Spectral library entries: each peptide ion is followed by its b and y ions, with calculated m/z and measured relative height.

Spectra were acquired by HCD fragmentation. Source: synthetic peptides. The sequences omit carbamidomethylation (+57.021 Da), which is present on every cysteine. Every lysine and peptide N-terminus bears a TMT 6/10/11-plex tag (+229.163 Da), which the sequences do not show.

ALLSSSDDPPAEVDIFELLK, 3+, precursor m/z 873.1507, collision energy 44
picco 301.207: 42 [b1];
picco 376.276: 92 [y1];
picco 414.291: 52 [b2];
picco 489.360: 53 [y2];
picco 527.375: 45 [b3];
picco 602.444: 26 [y3];
picco 614.407: 31 [b4];
picco 701.440: 13 [b5];
picco 731.486: 15 [y4];
picco 788.472: 6 [b6];
picco 878.555: 14 [y5];
picco 903.498: 24 [b7];
picco 991.639: 3 [y6];
picco 1002.522: 4 [y16 2+];
picco 1018.525: 100 [b8];
picco 1106.666: 4 [y7];
picco 1115.578: 7 [b9]

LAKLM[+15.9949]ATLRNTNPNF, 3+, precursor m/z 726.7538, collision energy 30
picco 166.086: 12 [y1];
picco 280.129: 10 [y2];
picco 343.254: 20 [b1];
picco 377.182: 100 [y3];
picco 386.278: 28 [b3 2+];
picco 414.291: 10 [b2];
picco 442.820: 35 [b4 2+];
picco 516.338: 25 [b5 2+];
picco 551.857: 8 [b6 2+];
picco 602.380: 18 [b7 2+];
picco 658.922: 10 [b8 2+];
picco 844.518: 13 [b11 2+];
picco 901.540: 90 [b12 2+];
picco 918.504: 13 [y14 2+];
picco 1007.088: 12 [b14 2+];
picco 1076.548: 8 [y9];
picco 1147.585: 8 [y10];
picco 1294.621: 7 [y11]

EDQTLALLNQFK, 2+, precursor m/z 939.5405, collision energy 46
picco 359.213: 30 [b1];
picco 376.276: 26 [y1];
picco 474.240: 100 [b2];
picco 523.344: 16 [y2];
picco 602.298: 44 [b3];
picco 651.403: 6 [y3];
picco 703.346: 57 [b4];
picco 765.446: 6 [y4];
picco 816.430: 39 [b5];
picco 878.530: 3 [y5];
picco 887.467: 39 [b6];
picco 991.614: 1 [y6];
picco 1000.551: 9 [b7];
picco 1113.635: 1 [b8]

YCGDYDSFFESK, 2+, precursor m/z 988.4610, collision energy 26
picco 376.276: 34 [y1];
picco 393.234: 34 [b1];
picco 463.308: 56 [y2];
picco 553.264: 16 [b2];
picco 592.350: 17 [y3];
picco 610.286: 6 [b3];
picco 725.313: 86 [b4];
picco 739.419: 18 [y4];
picco 886.487: 9 [y5];
picco 888.376: 10 [b5];
picco 973.519: 100 [y6];
picco 1003.403: 96 [b6];
picco 1088.546: 12 [y7];
picco 1090.435: 11 [b7];
picco 1237.503: 11 [b8];
picco 1251.609: 62 [y8];
picco 1366.636: 5 [y9];
picco 1384.572: 11 [b9];
picco 1423.658: 13 [y10];
picco 1513.614: 29 [b10];
picco 1583.689: 21 [y11];
picco 1600.646: 7 [b11]

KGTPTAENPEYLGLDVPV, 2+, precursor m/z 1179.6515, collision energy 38
picco 215.139: 42 [y2];
picco 314.207: 1 [y3];
picco 587.428: 16 [b1];
picco 644.450: 6 [b2];
picco 677.890: 12 [b9 2+];
picco 742.411: 100 [b10 2+];
picco 745.497: 20 [b3];
picco 823.943: 25 [b11 2+];
picco 880.485: 5 [b12 2+];
picco 908.996: 6 [b13 2+];
picco 943.598: 6 [b5];
picco 1014.635: 7 [b6];
picco 1023.051: 3 [b15 2+];
picco 1101.583: 2 [y10];
picco 1143.677: 16 [b7];
picco 1257.720: 31 [b8];
picco 1483.816: 3 [b10];
picco 1646.879: 2 [b11]

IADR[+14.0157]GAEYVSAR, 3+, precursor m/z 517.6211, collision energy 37
picco 175.119: 96 [y1];
picco 246.156: 38 [y2];
picco 333.188: 30 [y3];
picco 343.254: 27 [b1];
picco 350.221: 31 [b4 2+];
picco 432.257: 27 [y4];
picco 478.772: 63 [b7 2+];
picco 511.773: 100 [y9 2+];
picco 529.318: 70 [b3];
picco 560.303: 90 [b8 2+];
picco 595.320: 68 [y5];
picco 604.805: 37 [y11 2+];
picco 609.838: 43 [b9 2+];
picco 653.354: 68 [b10 2+];
picco 724.362: 31 [y6];
picco 795.400: 21 [y7];
picco 852.421: 43 [y8]

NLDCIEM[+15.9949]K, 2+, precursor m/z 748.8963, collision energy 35
picco 344.213: 100 [b1];
picco 376.276: 50 [y1];
picco 457.297: 31 [b2];
picco 523.311: 8 [y2];
picco 572.324: 97 [b3];
picco 732.355: 31 [b4];
picco 765.438: 2 [y4];
picco 845.439: 17 [b5];
picco 925.468: 5 [y5];
picco 974.481: 23 [b6];
picco 1040.495: 2 [y6];
picco 1121.517: 1 [b7];
picco 1153.579: 1 [y7]

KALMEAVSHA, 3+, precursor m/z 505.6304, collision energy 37
picco 227.114: 25 [y2];
picco 294.218: 4 [b1 2+];
picco 314.146: 9 [y3];
picco 329.736: 6 [b2 2+];
picco 386.278: 12 [b3 2+];
picco 413.214: 1 [y4];
picco 451.799: 16 [b4 2+];
picco 516.320: 80 [b5 2+];
picco 551.838: 100 [b6 2+];
picco 601.373: 35 [b7 2+];
picco 644.889: 21 [b8 2+];
picco 658.465: 1 [b2];
picco 771.549: 1 [b3];
picco 902.590: 1 [b4];
picco 1031.632: 2 [b5];
picco 1102.669: 3 [b6]

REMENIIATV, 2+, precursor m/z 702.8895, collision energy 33
picco 118.086: 3 [y1];
picco 219.134: 27 [y2];
picco 290.171: 4 [y3];
picco 386.271: 1 [b1];
picco 445.224: 27 [b5 2+];
picco 501.766: 77 [b6 2+];
picco 515.314: 1 [b2];
picco 558.308: 95 [b7 2+];
picco 593.826: 100 [b8 2+];
picco 644.350: 33 [b9 2+];
picco 775.397: 2 [b4];
picco 889.440: 8 [b5];
picco 1002.524: 20 [b6];
picco 1115.608: 12 [b7];
picco 1186.645: 13 [b8]